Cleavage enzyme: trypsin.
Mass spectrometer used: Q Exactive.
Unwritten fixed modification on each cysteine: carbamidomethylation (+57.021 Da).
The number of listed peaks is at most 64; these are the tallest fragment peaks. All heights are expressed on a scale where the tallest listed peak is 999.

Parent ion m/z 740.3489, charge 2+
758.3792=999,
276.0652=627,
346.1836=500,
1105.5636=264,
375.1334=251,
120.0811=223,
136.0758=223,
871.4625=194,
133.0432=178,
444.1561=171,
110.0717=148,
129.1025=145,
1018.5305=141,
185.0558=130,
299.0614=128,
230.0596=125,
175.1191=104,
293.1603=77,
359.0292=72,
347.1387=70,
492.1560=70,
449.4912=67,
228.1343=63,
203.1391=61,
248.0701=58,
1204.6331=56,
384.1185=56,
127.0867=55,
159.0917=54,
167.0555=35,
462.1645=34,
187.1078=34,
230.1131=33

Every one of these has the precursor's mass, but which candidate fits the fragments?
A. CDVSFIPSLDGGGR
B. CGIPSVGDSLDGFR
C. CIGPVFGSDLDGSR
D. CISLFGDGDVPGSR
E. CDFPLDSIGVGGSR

Answer A: CDVSFIPSLDGGGR. Matches among the b and y ions: 10 for A, 1 for B, 1 for C, 1 for D and 3 for E.

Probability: 99%
Labelled peaks: 175.1191 (y1), 346.1836 (y4), 758.3792 (y8), 871.4625 (y9), 1018.5305 (y10), 1105.5636 (y11), 1204.6331 (y12), 276.0652 (b2), 375.1334 (b3), 462.1645 (b4), 444.1561 (b4-H2O), 133.0432 (a1), 248.0701 (a2), 347.1387 (a3), 187.1078 (internal VS), 120.0811 (immonium F)